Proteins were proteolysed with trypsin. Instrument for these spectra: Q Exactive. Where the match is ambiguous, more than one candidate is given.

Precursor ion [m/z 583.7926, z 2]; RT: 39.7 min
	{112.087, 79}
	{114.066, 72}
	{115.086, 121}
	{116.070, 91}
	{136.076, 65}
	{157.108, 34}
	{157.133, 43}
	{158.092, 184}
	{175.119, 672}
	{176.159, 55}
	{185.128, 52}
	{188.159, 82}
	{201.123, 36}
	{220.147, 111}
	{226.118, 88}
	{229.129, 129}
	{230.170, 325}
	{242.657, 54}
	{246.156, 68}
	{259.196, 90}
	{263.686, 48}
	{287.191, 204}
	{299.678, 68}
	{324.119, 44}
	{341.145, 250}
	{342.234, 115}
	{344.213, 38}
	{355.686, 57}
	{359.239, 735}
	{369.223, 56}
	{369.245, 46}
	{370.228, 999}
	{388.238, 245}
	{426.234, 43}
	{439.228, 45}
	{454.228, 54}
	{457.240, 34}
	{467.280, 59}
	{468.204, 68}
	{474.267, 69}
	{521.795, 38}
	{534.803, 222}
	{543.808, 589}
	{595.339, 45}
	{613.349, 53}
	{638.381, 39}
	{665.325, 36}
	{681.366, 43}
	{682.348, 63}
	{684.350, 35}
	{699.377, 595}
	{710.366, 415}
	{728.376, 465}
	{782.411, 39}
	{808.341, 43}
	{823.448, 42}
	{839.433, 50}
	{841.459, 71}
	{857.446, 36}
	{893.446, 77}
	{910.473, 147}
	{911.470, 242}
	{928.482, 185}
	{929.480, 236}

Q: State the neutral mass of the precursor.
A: Mass (neutral) 1165.571 Da, computed as (m/z − 1.00728) × 2.

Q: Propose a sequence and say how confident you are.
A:
1. [TMT6plex]-GT[Phospho]PQDLAR - 99%

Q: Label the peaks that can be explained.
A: 112.087 = immonium R-NH3; 157.108 = y(1)-H2O; 157.133 = internal LA-CO; 158.092 = y(1)-NH3; 175.119 = y(1); 185.128 = internal LA; 226.118 = internal PQ; 229.129 = y(2)-NH3; 230.170 = tag ion; 246.156 = y(2); 259.196 = a(1); 287.191 = b(1); 341.145 = internal PQD; 359.239 = y(3); 370.228 = b(2)-H3PO4; 454.228 = internal PQDL; 457.240 = y(4)-NH3; 467.280 = b(3)-H3PO4; 468.204 = b(2); 474.267 = y(4); 534.803 = precursor-H3PO4^2+; 595.339 = b(4)-H3PO4; 681.366 = y(6)-H2O; 682.348 = y(6)-NH3; 699.377 = y(6); 710.366 = b(5)-H3PO4; 782.411 = y(7)-H3PO4; 808.341 = b(5); 823.448 = b(6)-H3PO4

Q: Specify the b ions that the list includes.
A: b1, b2 and b5.

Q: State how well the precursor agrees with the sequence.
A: The calculated m/z comes out at 583.7920, for an error of +0.9 ppm.

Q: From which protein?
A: Talin-1 (TLN1, Q9Y490), residues 1262 to 1269.